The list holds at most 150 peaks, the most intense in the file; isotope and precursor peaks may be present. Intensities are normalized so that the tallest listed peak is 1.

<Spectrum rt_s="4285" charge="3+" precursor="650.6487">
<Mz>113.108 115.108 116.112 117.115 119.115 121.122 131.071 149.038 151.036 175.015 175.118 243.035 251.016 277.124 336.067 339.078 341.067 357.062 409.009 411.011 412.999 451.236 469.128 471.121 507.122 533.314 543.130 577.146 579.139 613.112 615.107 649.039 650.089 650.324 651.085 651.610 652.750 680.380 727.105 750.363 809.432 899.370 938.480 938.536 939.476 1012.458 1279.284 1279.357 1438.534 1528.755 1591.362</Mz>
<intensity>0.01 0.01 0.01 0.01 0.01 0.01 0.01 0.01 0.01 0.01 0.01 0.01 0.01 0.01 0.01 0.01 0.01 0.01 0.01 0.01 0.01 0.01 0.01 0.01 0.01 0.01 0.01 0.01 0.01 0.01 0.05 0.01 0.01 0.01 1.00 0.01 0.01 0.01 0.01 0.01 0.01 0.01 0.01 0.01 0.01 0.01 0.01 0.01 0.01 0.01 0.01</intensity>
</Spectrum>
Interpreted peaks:
175.12  y1 +R
451.24  y3 +FE
750.36  y6 +ADL
899.37  y7 +C[+45.9877]
1012.46  y8 +L
533.31  b2 +[+304.2054]-VE
680.38  b3 +F
809.43  b4 +E
938.48  b5 +E
113.11  reporter ion
115.11  reporter ion
116.11  reporter ion
117.12  reporter ion
119.12  reporter ion
121.12  reporter ion
939.48  b5 M+1
Plausible peptides: {"[+304.2054]-VEFEELC[+45.9877]ADLFER": 0.90}
Formula: C79[13C]7H132N19[15N]O27S2
Matched intensity: 2%
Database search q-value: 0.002
Protein: Hypoxia up-regulated protein 1 (HYOU1, Q9Y4L1)
Protein positions: 346-358
Species: Homo sapiens
Precursor neutral mass: 1948.924 Da
Order not fixed by the main ion series: V1-E2, A8-L10, F11-E12

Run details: Taxonomy: Homo sapiens. Experimental condition: strain: Calu-3; material: cells. Proteolysis: trypsin. Mass spectrometer: TripleTOF 5600.